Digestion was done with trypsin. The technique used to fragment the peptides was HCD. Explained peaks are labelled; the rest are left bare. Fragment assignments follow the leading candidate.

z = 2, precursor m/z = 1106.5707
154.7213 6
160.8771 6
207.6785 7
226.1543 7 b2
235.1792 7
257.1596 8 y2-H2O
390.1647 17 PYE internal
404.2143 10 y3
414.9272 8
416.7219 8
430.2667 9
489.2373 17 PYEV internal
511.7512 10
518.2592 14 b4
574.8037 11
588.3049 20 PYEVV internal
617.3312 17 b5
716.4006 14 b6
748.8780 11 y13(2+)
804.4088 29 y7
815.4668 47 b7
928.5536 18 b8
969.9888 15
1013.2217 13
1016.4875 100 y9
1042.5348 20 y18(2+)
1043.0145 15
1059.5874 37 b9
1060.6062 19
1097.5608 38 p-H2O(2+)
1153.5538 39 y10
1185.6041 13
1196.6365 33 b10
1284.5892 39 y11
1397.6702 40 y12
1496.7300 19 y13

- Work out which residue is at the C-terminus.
  Residue: lysine (K).

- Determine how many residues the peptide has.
  Residue count: 19.

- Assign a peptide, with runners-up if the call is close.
  KPYEVVVLMHPDASLEEQK
Probability: 99%

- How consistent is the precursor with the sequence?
  The theoretical m/z is 1106.5696, which gives an error of +1.0 ppm.

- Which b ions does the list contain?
  b2, b4, b5, b6, b7, b8, b9 and b10.

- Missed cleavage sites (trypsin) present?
  Missed sites: 0.

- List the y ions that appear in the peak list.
  y3, y7, y9, y10, y11, y12, y13 and y18.